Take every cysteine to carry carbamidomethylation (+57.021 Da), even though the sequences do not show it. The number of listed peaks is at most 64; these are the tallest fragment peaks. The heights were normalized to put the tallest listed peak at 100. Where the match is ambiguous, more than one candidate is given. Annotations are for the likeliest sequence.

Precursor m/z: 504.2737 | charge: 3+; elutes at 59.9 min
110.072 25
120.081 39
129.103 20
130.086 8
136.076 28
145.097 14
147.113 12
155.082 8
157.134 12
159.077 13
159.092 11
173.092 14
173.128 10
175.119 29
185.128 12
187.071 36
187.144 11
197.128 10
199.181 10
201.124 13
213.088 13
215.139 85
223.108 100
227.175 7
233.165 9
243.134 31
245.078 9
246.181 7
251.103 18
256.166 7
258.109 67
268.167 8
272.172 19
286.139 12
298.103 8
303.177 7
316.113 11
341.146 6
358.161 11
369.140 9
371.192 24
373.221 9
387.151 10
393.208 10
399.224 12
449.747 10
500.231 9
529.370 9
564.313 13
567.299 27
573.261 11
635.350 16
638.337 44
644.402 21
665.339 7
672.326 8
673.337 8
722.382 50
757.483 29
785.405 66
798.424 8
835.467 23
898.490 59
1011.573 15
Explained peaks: 110.072 imm. H, 120.081 imm. F, 175.119 y1, 215.139 a2, 243.134 b2, 256.166 int(AAI), 258.109 int(DAA), 272.172 y2, 298.103 int(EDA-H2O), 316.113 int(EDA), 358.161 b3, 371.192 int(DAAI), 373.221 y3, 387.151 int(EDAA), 393.208 y7^2, 449.747 y8^2, 500.231 b5, 567.299 y5, 638.337 y6, 785.405 y7, 898.490 y8, 1011.573 y9
Possible sequences:
- LEDAAILFAGHTPR: 99%
Modified residues: none | Monoisotopic mass: 1509.7940 Da | Intensity explained: 48% | Bonds covered: 10 of 13 | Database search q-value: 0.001 | Source protein: Phosphoribosylformylglycinamidine synthase (purL, Q1D9V4) | Position in protein: 146-159 | Precursor neutral mass: 1509.799 Da | Stretches of unproven order: L1-E2, G10-H11

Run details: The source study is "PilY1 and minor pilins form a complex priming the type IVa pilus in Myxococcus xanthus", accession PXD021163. Taxonomy: Myxococcus xanthus DK 1622. Proteins were subjected to digestion with trypsin. Data acquired on Q Exactive.